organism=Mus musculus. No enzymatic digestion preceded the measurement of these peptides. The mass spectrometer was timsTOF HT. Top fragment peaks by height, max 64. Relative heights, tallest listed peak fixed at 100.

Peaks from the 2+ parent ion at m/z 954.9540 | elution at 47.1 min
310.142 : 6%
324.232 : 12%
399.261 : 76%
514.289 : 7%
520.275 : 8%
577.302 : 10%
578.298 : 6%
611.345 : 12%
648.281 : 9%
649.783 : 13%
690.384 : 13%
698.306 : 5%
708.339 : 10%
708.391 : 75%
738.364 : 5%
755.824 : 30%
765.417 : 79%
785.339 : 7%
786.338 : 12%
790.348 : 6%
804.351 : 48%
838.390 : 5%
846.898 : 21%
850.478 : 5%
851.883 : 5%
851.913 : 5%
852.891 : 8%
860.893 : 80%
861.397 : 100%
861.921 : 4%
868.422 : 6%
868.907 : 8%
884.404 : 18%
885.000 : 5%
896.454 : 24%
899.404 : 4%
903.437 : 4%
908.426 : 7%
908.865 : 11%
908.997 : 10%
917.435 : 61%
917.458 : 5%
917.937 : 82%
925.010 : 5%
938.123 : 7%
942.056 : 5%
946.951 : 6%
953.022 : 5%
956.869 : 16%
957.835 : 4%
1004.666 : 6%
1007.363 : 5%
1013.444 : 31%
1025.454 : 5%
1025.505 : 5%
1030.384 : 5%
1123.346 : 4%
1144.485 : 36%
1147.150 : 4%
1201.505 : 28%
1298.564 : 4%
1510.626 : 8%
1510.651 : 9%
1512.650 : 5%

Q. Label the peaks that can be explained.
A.
* 861.40 = b15²⁺ iso1
* 917.94 = b16²⁺ iso1
* 860.89 = b15²⁺
* 765.42 = y8
* 399.26 = y4
* 708.39 = y7
* 917.44 = b16²⁺
* 804.35 = b14²⁺
* 1144.49 = b9
* 1013.44 = b8
* 755.82 = b13²⁺
* 1201.51 = b10
* 896.45 = y9
* 884.40 = b7
* 649.78 = b11²⁺
* 690.38 = y7-H2O
* 611.35 = y6
* 648.28 = b5
* 1510.65 = b13
* 520.28 = int. PPDPI
* 785.34 = b6
* 514.29 = y5
* 908.43 = b16-H2O²⁺
* 310.14 = int. PPD
* 851.88 = b15-H2O²⁺
* 698.31 = b12²⁺
* 1025.51 = y10
* 1298.56 = b11

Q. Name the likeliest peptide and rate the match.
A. SSWWTHVEMGPPDPILG (prob. 0.99)

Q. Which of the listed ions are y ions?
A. y4, y5, y6, y7, y8, y9 and y10.

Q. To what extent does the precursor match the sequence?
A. Theoretical m/z = 954.9511, thus error = +3.1 ppm.

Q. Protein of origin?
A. Aspartate aminotransferase, mitochondrial (Got2, P05202), residues 30 to 46.

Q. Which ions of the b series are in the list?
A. b5, b6, b7, b8, b9, b10, b11, b12, b13, b14, b15 and b16.